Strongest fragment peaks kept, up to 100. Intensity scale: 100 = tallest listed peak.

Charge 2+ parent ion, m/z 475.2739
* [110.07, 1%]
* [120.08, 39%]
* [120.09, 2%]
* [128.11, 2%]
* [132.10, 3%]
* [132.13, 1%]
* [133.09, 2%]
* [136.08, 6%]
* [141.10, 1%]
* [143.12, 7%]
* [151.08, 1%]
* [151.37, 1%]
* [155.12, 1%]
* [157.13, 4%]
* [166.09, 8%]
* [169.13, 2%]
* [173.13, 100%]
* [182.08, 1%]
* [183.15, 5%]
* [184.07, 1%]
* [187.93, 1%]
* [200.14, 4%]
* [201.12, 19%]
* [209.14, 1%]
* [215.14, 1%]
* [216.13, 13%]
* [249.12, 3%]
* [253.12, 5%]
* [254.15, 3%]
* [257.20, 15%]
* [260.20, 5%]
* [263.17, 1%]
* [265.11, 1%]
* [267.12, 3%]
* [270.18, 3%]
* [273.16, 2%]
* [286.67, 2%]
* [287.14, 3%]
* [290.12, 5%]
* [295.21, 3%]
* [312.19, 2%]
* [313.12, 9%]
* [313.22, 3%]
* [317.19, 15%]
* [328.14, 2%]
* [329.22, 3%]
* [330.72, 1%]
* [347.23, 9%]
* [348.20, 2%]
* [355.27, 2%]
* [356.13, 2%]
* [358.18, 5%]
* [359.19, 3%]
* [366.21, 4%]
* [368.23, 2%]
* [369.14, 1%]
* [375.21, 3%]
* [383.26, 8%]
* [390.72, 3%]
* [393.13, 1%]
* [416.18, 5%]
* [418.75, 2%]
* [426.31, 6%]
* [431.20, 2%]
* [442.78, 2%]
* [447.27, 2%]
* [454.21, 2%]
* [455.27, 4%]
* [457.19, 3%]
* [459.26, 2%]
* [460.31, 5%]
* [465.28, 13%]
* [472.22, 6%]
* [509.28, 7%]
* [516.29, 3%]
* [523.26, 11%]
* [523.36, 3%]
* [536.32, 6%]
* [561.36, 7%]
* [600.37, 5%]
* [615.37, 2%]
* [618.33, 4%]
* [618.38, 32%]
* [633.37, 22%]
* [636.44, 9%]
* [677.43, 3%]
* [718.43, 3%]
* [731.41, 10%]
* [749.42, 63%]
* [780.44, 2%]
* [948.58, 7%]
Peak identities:
y1 +L	132.10
y2 +K	260.20
y3 +S	347.23
y4 +L	460.31
y5 +T	561.36
y6 +G	618.38
y7 +M	749.42
y7(2+)	375.21
b2 +SL	201.12
y3-H2O	329.22
y6-H2O	600.37
y7-H2O	731.41
y7-H2O(2+)	366.21
b5-H2O	472.22
a2	173.13
internal TL	215.14
internal SK	216.13
internal MGT	290.12
Candidate: SLMGTLSKL
Confidence: very high, 99%
Chemical formula: C41H76N10O13S; Calculated mass: 948.5314 Da; Mass error: +1.9 ppm; Matched intensity: 48%; Organism: Homo sapiens; Measured neutral mass: 948.533 Da; Residues whose order the peaks leave open: S1-L2
Probable second peptide in the scan: AKILPIM(+15.99)F [z=2] - y1 166.09, b2 200.14, y2 313.12, b3 313.22, b4 426.31, y4 523.26, b5 523.36, b6 636.44

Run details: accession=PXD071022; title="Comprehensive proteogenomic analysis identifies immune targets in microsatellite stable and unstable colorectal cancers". This sample is of Homo sapiens origin. Experimental condition: material: primary tumor tissue (colon); clinical group: colorectal adenocarcinoma; extract: HLA class I peptides (W6/32 immunoprecipitation). Protease digestion: not performed. Note that the instrument was Orbitrap Ascend.